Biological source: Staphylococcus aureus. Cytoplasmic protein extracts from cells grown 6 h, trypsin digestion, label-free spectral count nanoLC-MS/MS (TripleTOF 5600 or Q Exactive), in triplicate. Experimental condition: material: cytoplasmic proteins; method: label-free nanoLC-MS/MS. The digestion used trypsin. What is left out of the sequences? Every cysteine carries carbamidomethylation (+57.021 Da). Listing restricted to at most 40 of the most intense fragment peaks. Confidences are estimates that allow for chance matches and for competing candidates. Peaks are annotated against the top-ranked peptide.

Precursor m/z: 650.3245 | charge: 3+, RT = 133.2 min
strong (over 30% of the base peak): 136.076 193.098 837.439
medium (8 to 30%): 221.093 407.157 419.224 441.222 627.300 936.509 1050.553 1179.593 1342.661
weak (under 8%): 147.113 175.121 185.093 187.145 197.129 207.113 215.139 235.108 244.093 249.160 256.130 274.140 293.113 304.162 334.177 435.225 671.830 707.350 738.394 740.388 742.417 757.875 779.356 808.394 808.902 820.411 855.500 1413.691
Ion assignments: y1 +R = 175.121; y2 +E = 304.162; y3 +H = 441.222; y4 +W = 627.300; y5 +L = 740.388; y6 +P = 837.439; y6++ = 419.224; y7 +V = 936.509; y8 +N = 1050.553; y9 +E = 1179.593; y10 +Y = 1342.661; y10++ = 671.830; y11 +A = 1413.691; y11++ = 707.350; y12++ +T = 757.875; y13++ +T = 808.394; b2 +GY = 221.093; b3 +I = 334.177; b4 +T = 435.225; y6-NH3 = 820.411; a2 = 193.098; int(IT-CO) = 187.145; int(VP) = 197.129; int(AY-CO) = 207.113; int(IT) = 215.139; int(AY) = 235.108; int(EN) = 244.093; int(TTA-H2O) = 256.130; int(TTA) = 274.140; int(YE) = 293.113; int(YEN) = 407.157; imm(Y) = 136.076; y13++ iso1 = 808.902
Peptide call: GYITTAYENVPLWHER
Est. probability: 99%
Modified residues: none
Mass error: +1.9 ppm
Cleavages seen: 14 of 15
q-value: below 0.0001
Protein match: Adenylosuccinate lyase (purB, Q99SX9)
Species: Staphylococcus aureus
Stretches of unproven order: G1-Y2